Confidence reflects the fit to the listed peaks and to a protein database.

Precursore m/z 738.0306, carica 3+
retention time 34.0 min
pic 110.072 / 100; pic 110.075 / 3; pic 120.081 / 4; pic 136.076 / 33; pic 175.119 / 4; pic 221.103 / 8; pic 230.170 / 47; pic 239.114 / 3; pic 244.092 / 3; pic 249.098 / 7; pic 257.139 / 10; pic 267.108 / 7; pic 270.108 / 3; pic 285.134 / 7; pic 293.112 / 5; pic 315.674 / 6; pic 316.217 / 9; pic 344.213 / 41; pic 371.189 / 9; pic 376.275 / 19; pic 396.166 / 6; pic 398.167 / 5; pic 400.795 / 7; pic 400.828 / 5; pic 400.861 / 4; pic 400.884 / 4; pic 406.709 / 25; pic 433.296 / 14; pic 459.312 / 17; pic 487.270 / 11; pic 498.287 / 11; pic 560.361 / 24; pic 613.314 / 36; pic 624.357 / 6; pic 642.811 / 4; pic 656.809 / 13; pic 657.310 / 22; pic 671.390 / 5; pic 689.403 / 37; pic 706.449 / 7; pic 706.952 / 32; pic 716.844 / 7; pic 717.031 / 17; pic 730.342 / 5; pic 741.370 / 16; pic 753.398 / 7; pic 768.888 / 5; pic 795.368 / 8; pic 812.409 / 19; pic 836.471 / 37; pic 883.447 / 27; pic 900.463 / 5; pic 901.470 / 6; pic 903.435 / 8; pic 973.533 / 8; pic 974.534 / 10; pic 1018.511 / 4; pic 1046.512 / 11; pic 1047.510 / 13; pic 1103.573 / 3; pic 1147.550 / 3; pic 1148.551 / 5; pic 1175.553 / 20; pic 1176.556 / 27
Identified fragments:
mz,ion
110.072,imm. H
120.081,imm. F
136.076,imm. Y
230.170,cleaved tag
239.114,EH-28 internal
244.092,N(+0.98)Q internal
249.098,EH-18 internal
257.139,HF-28 internal
267.108,EH internal
270.108,PGN(+0.98) internal
285.134,HF internal
293.112,YE internal
316.217,a(1)
344.213,b(1)
376.275,y(1)
398.167,PGN(+0.98)Q internal
459.312,y(2)-64
498.287,b(3)
560.361,y(3)-64
613.314,b(4)
624.357,y(3)
656.809,b(10)^2+
689.403,y(4)-64
730.342,b(11)^2+
741.370,b(5)
753.398,y(4)
812.409,b(6)
836.471,y(5)-64
883.447,b(7)
900.463,y(5)
973.533,y(6)-64
974.534,y(6)-64 isotope
1018.511,a(8)
1046.512,b(8)
1047.510,b(8) isotope
1147.550,a(9)
1148.551,y(7)-18
1175.553,b(9)
1176.556,b(9) isotope
Potential peptides: {"(+229.16)-NPGN(+0.98)QAAYEHFETM(+15.99)K(+229.16)": "99%"}
Mods: a TMT 6/10/11-plex tag on the N-terminus, deamidation on N4, oxidation on M14 and a TMT 6/10/11-plex tag on K15 | Formula: C91[13C]8H148N22[15N]2O31S | Precursor error: +1.2 ppm | Protein match: Vinculin (Vcl, P85972) | Protein's organism: Rattus norvegicus | Neutral mass: 2211.070 Da | Order not fixed by the main ion series: P2-G3, T13-M14

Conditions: Sample origin: Rattus norvegicus. Digestion of the proteins employed trypsin. Note that the data were acquired on Q Exactive with HCD fragmentation.